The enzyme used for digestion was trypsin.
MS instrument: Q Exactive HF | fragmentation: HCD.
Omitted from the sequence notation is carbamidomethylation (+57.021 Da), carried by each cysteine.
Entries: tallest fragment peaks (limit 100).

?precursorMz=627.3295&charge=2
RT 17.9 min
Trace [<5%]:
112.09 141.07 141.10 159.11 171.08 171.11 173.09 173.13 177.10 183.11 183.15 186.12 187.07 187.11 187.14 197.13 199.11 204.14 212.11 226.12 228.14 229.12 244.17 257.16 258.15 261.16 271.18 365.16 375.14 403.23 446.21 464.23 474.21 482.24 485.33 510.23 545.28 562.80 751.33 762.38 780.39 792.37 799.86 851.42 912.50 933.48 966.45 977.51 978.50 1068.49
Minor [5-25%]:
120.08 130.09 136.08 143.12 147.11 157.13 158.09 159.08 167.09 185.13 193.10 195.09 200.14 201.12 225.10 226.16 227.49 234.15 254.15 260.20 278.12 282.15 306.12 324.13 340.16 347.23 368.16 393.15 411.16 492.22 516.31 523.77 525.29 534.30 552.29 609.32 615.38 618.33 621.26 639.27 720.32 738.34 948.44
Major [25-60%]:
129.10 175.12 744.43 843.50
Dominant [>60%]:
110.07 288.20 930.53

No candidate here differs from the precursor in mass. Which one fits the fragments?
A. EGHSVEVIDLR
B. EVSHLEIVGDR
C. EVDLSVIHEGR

The answer is A. Series b and y, matched ions: 18 for A, 3 for B and 3 for C.

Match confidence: 99%
Explained peaks: imm. H at 110.07 | imm. R-NH3 at 112.09 | y1-NH3+ at 158.09 | a2+ at 159.08 | SV-CO internal at 159.11 | GH-CO internal at 167.09 | y1+ at 175.12 | b2+ at 187.07 | SV internal at 187.11 | GH internal at 195.09 | VE-CO internal at 201.12 | HS internal at 225.10 | VE internal at 229.12 | y2-NH3+ at 271.18 | y2+ at 288.20 | b3-H2O+ at 306.12 | b3+ at 324.13 | b4-H2O+ at 393.15 | y3+ at 403.23 | b4+ at 411.16 | b5-H2O+ at 492.22 | b5+ at 510.23 | y4+ at 516.31 | y9-H2O++ at 525.29 | y9++ at 534.30 | y10++ at 562.80 | y5+ at 615.38 | precursor-H2O++ at 618.33 | b6-H2O+ at 621.26 | b6+ at 639.27 | b7+ at 738.34 | y6+ at 744.43 | y7+ at 843.50 | b8+ at 851.42 | y8+ at 930.53 | b9-H2O+ at 948.44 | b9+ at 966.45